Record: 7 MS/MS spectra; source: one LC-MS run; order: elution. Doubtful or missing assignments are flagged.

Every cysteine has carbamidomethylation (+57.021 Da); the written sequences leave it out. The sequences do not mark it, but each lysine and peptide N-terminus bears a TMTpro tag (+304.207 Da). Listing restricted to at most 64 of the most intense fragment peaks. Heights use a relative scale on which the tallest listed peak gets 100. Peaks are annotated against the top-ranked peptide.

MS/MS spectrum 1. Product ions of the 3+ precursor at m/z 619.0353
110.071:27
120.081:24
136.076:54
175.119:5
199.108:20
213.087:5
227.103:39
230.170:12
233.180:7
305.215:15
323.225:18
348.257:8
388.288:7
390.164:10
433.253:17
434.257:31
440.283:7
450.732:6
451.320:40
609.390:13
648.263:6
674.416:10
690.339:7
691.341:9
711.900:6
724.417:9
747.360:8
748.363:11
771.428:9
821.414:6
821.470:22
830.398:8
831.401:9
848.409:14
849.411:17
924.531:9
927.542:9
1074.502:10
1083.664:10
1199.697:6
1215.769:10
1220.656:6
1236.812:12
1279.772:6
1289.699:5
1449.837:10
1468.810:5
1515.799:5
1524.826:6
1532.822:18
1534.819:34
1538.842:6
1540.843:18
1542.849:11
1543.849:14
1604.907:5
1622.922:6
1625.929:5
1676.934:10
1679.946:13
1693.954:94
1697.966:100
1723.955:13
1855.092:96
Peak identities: none made
Potential peptides: none found

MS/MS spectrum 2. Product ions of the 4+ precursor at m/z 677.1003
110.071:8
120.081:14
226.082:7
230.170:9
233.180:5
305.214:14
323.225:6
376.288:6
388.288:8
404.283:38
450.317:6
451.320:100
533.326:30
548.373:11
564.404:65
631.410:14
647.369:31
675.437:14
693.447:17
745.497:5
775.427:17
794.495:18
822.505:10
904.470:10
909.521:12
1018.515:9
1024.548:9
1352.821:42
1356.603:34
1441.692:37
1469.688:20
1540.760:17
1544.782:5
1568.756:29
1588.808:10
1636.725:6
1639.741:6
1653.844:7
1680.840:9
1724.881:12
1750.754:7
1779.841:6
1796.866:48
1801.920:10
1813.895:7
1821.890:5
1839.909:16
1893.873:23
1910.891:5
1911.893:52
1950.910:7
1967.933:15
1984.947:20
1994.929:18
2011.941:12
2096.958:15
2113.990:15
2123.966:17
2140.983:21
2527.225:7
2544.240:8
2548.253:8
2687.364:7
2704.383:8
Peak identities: none made
Potential peptides: none found

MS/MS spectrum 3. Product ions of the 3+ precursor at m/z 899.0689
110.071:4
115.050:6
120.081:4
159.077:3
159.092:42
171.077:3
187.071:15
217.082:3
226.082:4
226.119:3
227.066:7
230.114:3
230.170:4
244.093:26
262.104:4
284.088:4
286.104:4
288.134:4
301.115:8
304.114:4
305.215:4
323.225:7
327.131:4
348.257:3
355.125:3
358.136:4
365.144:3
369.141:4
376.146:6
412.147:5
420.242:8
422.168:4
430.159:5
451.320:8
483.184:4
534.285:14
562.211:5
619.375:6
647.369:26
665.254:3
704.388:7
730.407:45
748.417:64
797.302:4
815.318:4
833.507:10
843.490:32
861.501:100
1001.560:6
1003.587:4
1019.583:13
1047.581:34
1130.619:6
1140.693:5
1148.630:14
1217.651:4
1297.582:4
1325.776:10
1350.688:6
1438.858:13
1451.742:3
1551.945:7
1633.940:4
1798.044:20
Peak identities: none made
Potential peptides: no peptide assigned

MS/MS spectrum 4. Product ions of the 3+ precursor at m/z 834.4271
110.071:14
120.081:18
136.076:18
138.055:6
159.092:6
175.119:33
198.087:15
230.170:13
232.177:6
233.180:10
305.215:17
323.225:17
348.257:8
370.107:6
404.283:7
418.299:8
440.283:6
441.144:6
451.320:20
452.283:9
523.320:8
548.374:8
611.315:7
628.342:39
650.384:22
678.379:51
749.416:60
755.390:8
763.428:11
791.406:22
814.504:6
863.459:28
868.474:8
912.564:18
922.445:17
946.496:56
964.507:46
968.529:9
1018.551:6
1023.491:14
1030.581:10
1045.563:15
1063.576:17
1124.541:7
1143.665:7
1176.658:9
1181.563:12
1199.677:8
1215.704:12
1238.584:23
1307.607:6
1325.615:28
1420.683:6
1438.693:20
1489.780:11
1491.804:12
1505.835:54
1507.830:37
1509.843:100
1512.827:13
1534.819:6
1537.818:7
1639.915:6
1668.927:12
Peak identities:
175.119: y(1) +R
628.342: y(6)
791.406: y(7) +Y
922.445: y(8) +M
1023.491: y(9) +T
1124.541: y(10) +T
1181.563: y(11) +G
1238.584: y(12) +G
1325.615: y(13) +S
1438.693: y(14) +L
678.379: b(3) +D(-18.01)LY
749.416: b(4) +A
863.459: b(5) +N
964.507: b(6) +T
1063.576: b(7) +V
1176.658: b(8) +L
611.315: y(6)-NH3
1307.607: y(13)-H2O
1420.683: y(14)-H2O
946.496: b(6)-H2O
1045.563: b(7)-H2O
650.384: a(3)
136.076: immonium Y
305.215: cleaved tag
Potential peptides:
- D(-18.01)LYANTVLSGGTTMYPGIADR (85%)
PTMs: dehydration on D1
Elemental formula: C104[13C]7H174N26[15N]2O35S
Explained intensity: 51%

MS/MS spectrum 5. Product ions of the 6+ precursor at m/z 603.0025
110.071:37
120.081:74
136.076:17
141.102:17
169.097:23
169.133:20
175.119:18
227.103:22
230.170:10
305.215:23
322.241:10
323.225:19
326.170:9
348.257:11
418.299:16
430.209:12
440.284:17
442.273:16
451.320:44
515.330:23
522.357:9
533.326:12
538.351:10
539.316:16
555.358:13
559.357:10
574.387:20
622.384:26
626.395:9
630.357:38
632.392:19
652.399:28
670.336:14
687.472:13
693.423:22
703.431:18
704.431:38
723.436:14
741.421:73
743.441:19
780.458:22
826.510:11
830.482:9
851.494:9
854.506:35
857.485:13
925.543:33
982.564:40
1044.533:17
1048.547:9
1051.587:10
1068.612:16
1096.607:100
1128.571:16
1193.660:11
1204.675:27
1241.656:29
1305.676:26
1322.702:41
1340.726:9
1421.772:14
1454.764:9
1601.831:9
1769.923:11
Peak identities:
451.320: y(1) +K
622.384: y(3) +GN
693.423: y(4) +A
830.482: y(5) +H
1128.571: y(9)
1241.656: y(10) +I
1340.726: y(11) +V
1454.764: y(12) +N
1601.831: y(13) +F
1769.923: y(15) +PA
442.273: b(1) +H
555.358: b(2) +I
626.395: b(3) +A
741.421: b(4) +D
854.506: b(5) +L
925.543: b(6) +A
982.564: b(7) +G
1096.607: b(8) +N
1193.660: b(9) +P
1322.702: b(10) +E
1421.772: b(11) +V
1305.676: b(10)-NH3
826.510: a(5)
1068.612: a(8)
141.102: internal PA-CO
169.097: internal PA
227.103: internal PE
326.170: internal PEV
430.209: internal PAFN
110.071: immonium H
120.081: immonium F
305.215: cleaved tag
Potential peptides:
- HIADLAGNPEVILPVPAFNVIN(-17.03)GGSHAGNK (70%)

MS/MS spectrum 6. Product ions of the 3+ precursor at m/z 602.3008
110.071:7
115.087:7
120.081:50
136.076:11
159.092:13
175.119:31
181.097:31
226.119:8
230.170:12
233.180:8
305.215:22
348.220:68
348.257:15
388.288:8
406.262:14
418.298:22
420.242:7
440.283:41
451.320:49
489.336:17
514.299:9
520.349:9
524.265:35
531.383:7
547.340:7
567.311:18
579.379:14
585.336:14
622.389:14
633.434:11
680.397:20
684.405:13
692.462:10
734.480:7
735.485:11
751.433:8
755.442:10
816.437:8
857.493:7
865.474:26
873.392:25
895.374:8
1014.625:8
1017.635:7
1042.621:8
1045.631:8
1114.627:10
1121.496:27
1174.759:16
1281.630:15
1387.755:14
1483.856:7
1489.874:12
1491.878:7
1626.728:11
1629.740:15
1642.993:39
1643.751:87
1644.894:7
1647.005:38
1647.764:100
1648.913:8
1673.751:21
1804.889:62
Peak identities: none made
Potential peptides: no reliable match

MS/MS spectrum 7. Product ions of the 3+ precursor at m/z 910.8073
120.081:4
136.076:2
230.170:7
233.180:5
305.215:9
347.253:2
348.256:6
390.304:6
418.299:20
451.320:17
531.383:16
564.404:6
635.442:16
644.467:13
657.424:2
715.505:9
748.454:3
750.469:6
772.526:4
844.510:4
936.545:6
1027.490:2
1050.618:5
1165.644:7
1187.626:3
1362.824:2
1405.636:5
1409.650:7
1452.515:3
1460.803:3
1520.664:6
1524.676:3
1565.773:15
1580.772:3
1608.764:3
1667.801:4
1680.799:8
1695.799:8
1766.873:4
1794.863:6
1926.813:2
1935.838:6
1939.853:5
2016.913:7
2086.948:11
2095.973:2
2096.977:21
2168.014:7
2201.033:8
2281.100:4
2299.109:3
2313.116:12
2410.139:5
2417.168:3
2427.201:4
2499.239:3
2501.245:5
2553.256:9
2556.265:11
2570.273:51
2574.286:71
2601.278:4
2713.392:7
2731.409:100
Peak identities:
451.320: y(1) +K
564.404: y(2) +L
635.442: y(3) +A
750.469: y(4) +D
936.545: y(5) +W
1680.799: y(11)
2086.948: y(15)
2313.116: y(17) +LL
418.299: b(1) +L
531.383: b(2) +L
644.467: b(3) +L
715.505: b(4) +A
772.526: b(5) +G
1050.618: b(7) +YD
1187.626: b(8) +D(+21.98)
1608.764: b(11) +FNC
1695.799: b(12) +S
1794.863: b(13) +V
2095.973: b(15) +WD
390.304: a(1)
1580.772: a(11)
1667.801: a(12)
1766.873: a(13)
120.081: immonium F
136.076: immonium Y
305.215: cleaved tag
Potential peptides:
- LLLAGYDDFNCSVWDALK plus a sodium ion in place of a proton (+21.982 Da), site not determined (90%)
Organism: Rattus norvegicus

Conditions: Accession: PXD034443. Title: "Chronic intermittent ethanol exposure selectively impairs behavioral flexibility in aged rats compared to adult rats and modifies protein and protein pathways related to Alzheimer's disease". Source species: Rattus norvegicus. Sample conditions: material: hippocampus; time: aged (70 weeks old at start); tmt mix: ethanol gavage and water gavage rats; fraction: 13. Protease used: trypsin. Acquisition was done on Q Exactive HF.